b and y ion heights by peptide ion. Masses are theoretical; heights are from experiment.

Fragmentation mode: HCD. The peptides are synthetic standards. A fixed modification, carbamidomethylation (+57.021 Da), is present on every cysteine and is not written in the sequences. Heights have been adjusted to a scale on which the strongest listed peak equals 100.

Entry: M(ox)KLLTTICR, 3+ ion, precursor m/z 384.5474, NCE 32
175.119 29 y1
195.114 1 b3++
224.620 4 y3++
275.144 2 y4++
276.138 16 b2
302.180 1 b5++
335.150 100 y2
389.222 28 b3
448.234 72 y3
502.306 12 b4
549.281 58 y4
603.353 3 b5
650.329 13 y5
704.401 2 b6
763.413 2 y6

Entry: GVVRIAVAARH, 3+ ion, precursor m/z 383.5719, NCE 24
156.077 5 y1
157.097 7 b2
192.111 1 y3++
206.637 4 b4++
227.630 14 y4++
263.179 2 b5++
277.164 8 y5++
298.698 12 b6++
312.178 2 y2
312.682 1 y6++
348.232 2 b7++
383.215 23 y3
412.267 7 b4
419.269 2 b9++
447.275 8 y8++
454.252 57 y4
496.809 100 y9++
497.319 51 b10++
525.351 8 b5
546.343 1 y10++
553.320 17 y5
596.388 38 b6
624.358 3 y6
695.456 12 b7
737.442 1 y7
766.493 1 b8
837.531 1 b9

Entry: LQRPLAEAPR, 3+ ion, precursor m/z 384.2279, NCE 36
136.589 9 y2++
175.119 62 y1
199.629 11 b3++
242.150 6 b2
272.172 58 y2
343.209 83 y3
377.216 10 y7++
398.251 27 b3
455.267 30 y8++
472.251 51 y4
495.304 13 b4
519.296 61 y9++
543.289 70 y5
608.388 13 b5
656.373 24 y6
679.425 9 b6
753.425 100 y7
808.468 3 b7

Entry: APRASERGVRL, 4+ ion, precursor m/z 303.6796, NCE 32
132.102 3 y1
163.103 1 b3++
288.203 3 y2
300.701 9 y5++
325.198 2 b3
348.540 17 y9+++
365.222 3 y6++
380.891 100 y10+++
387.271 3 y3
408.738 7 y7++
444.257 12 y8++
444.293 15 y4
483.267 2 b5

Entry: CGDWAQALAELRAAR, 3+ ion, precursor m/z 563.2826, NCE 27
175.119 3 y1
218.059 13 b2
293.693 4 y5++
317.193 1 y3
333.086 37 b3
358.214 2 y6++
393.733 6 y7++
450.275 11 y8++
485.793 25 y9++
519.166 6 b4
549.823 59 y10++
585.341 100 y11++
590.203 5 b5
678.381 55 y12++
718.261 1 b6
735.894 37 y13++
764.405 23 y14++
789.298 1 b7

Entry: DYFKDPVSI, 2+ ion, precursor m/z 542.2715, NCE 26
132.102 36 y1
219.134 100 y2
279.098 21 b2
318.202 2 y3
383.674 5 b6++
415.255 7 y4
426.166 7 b3
476.724 4 b8++
530.282 4 y5
554.261 5 b4
658.377 17 y6
669.288 28 b5
766.341 20 b6
805.445 60 y7
865.409 71 b7
952.441 22 b8